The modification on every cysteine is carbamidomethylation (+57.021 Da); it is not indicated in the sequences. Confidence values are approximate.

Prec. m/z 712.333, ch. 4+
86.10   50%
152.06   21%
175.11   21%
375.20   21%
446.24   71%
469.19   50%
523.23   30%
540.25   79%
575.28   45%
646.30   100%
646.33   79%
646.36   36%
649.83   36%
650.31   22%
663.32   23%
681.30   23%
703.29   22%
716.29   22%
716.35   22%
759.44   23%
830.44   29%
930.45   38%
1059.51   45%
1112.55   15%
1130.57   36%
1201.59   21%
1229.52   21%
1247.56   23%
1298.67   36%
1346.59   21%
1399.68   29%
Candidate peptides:
1. DALNSGSAGTEDEVTTPAADNAIAEAAER: 90%
PTMs: none
Chemical formula: C114H184N34O51
Backbone bonds with an ion: 11 of 28
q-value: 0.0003
Protein: Modulator of FtsH protease HflC (hflC, P0ABC5)
Location: 153-181
Organism: Escherichia coli
Residues the ladder does not order: D1-V14, D20-N21, A22-I23, A27-R29
Fragment annotation:
y6 646.30
y4 446.24
imm(L/I) 86.10
y5 575.28
y10 1059.51
y13++ 649.83
y11 1130.57
y8 830.44
y14 1399.68
y3 375.20
y12 1201.59
b14 1346.59
y11-H2O 1112.55

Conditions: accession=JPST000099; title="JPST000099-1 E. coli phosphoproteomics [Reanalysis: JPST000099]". Organism of origin: Escherichia coli. Sample details: extract: phosphopeptide enrichment. Cleavage enzyme: trypsin. Measurements were performed with TripleTOF 5600 as the instrument.